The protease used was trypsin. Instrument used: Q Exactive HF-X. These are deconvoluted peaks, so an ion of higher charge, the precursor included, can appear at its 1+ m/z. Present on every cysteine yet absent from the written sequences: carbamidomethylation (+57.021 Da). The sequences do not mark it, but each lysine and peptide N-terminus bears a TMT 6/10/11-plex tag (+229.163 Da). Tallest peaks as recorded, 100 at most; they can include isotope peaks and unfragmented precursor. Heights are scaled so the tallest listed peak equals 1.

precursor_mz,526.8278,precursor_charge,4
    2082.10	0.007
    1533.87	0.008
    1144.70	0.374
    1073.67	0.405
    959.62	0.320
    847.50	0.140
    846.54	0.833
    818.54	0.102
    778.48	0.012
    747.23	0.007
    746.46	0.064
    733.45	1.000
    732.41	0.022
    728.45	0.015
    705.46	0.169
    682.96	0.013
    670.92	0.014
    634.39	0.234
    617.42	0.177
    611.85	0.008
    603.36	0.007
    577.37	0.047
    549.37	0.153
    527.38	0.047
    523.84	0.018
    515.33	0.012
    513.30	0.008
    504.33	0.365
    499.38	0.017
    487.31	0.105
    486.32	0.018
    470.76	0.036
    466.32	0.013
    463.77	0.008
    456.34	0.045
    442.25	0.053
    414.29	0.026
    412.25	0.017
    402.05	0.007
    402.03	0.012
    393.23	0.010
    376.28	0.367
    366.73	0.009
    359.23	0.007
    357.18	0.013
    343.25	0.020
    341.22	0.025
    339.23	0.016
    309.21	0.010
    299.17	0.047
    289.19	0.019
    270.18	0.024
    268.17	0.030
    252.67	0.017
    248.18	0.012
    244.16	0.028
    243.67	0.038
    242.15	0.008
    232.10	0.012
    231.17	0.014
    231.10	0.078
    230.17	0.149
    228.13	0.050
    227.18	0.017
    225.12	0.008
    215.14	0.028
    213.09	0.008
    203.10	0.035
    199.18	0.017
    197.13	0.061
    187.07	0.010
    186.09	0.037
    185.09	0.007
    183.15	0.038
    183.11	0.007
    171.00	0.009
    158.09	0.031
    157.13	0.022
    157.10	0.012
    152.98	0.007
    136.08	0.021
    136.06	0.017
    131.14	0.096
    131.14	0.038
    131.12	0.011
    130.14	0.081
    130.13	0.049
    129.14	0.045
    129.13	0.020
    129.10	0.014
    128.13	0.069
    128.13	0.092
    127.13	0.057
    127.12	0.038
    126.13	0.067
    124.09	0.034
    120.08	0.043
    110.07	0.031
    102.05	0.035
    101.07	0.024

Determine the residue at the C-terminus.
Lysine, i.e. K.

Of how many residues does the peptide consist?
It has 15 residues.

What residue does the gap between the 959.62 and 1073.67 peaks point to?
Observed difference: 114.05. Matching residue: asparagine (N). Residue mass: 114.04.

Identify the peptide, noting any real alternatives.
HPIGVLLNAITELQK
P(correct): 99%
Close rivals: none found

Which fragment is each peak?
101.07 is imm Q | 102.05 is imm E | 110.07 is imm H | 126.13 is tag reporter | 127.12 is tag reporter | 127.13 is tag reporter | 128.13 is tag reporter | 128.13 is tag reporter | 129.10 is internal-GV-CO | 129.13 is tag reporter | 129.14 is tag reporter | 130.13 is tag reporter | 130.14 is tag reporter | 131.14 is tag reporter | 131.14 is tag reporter | 157.10 is internal-GV | 158.09 is internal-NA-CO | 186.09 is internal-NA | 197.13 is internal-IT-H2O | 199.18 is internal-LL-CO | 203.10 is internal-TE-CO | 213.09 is internal-TE-H2O | 215.14 is internal-IT | 227.18 is internal-LL | 228.13 is internal-LN | 230.17 is whole tag | 231.10 is internal-TE | 231.17 is whole tag isotope | 232.10 is internal-TE isotope | 242.15 is internal-LQ | 244.16 is y2-NH3 2+ | 252.67 is y2 2+ | 268.17 is internal-PIG | 270.18 is internal-IGV | 289.19 is b3 2+ | 299.17 is internal-LNA | 309.21 is y3 2+ | 339.23 is a1 | 341.22 is internal-LLN | 376.28 is y1 | 412.25 is internal-LLNA | 486.32 is y2-H2O | 487.31 is y2-NH3 | 504.33 is y2 | 549.37 is a3 | 577.37 is b3 | 617.42 is y3 | 634.39 is b4 | 670.92 is b11-H2O 2+ | 705.46 is a5 | 728.45 is y4-H2O | 733.45 is b5 | 746.46 is y4 | 818.54 is a6 | 846.54 is b6 | 847.50 is y5 | 959.62 is b7 | 1073.67 is b8 | 1144.70 is b9

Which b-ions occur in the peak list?
b3, b4, b5, b6, b7, b8 and b9.

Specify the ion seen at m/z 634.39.
The signal at m/z 634.39 corresponds to b4, namely the first 4 residues (HPIG), charge 1+.